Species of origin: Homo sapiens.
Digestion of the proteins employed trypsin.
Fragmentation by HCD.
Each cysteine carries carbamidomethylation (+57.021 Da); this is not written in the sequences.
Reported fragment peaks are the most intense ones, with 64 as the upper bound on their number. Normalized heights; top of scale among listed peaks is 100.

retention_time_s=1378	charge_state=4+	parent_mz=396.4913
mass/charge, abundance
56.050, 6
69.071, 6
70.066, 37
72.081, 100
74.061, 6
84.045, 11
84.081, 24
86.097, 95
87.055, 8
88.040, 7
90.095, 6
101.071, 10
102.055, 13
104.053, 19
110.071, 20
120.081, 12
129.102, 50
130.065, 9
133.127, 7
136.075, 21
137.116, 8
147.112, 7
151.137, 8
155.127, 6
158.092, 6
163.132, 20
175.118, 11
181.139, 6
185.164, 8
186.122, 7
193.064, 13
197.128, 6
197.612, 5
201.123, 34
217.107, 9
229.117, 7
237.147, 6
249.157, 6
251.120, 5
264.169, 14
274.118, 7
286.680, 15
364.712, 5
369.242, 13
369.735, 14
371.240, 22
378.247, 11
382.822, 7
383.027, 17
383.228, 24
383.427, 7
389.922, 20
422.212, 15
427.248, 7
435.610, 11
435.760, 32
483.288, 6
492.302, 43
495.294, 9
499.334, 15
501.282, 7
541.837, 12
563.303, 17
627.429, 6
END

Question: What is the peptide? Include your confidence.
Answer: VKSWVIDQKKPVR 0.99

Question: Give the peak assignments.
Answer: y1 = 175.118, y3 = 371.240, y3^2 = 186.122, y4 = 499.334, y5 = 627.429, y6^2 = 378.247, y7^2 = 435.760, y8^2 = 492.302, y9^2 = 541.837, y12^3 = 495.294, b4 = 501.282, y1-NH3 = 158.092, y6-NH3^2 = 369.735, y7-NH3^2 = 427.248, internal PV = 197.128, internal ID-CO = 201.123, internal ID = 229.117, internal SW = 274.118, immonium P = 70.066, immonium V = 72.081, immonium Q-NH3 = 84.045, immonium K-NH3 = 84.081, immonium L/I = 86.097, immonium D = 88.040, immonium Q = 101.071

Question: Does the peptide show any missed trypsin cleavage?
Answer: Uncut after K2 and K9; total 2.

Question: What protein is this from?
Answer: Obg-like ATPase 1 (OLA1, Q9NTK5), residues 189 to 201.

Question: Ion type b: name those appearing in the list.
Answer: b4.